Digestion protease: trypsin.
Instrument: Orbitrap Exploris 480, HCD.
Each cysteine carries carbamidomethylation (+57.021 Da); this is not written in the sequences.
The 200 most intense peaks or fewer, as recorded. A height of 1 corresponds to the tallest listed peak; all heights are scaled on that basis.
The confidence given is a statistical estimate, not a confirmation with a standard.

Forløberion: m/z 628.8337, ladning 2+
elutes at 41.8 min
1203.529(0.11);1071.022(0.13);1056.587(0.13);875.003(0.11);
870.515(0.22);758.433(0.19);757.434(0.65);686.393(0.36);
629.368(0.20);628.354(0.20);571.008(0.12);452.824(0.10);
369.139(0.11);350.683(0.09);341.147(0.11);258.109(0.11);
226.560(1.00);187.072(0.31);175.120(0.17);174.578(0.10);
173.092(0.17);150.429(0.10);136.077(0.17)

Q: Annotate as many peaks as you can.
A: 175.12 [y1]; 686.39 [y6]; 757.43 [y7]; 870.52 [y8]; 1056.59 [y10]; 258.11 [b3]; 369.14 [b4-18]; 173.09 [a2]; 187.07 [int. GE]; 758.43 [y7 iso1]

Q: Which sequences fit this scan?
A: EAGEIAGLNVQR
Chance of being right: 99%

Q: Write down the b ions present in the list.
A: b3.

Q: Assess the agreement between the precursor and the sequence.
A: The mass error is +0.6 ppm, as the calculated m/z is 628.8333.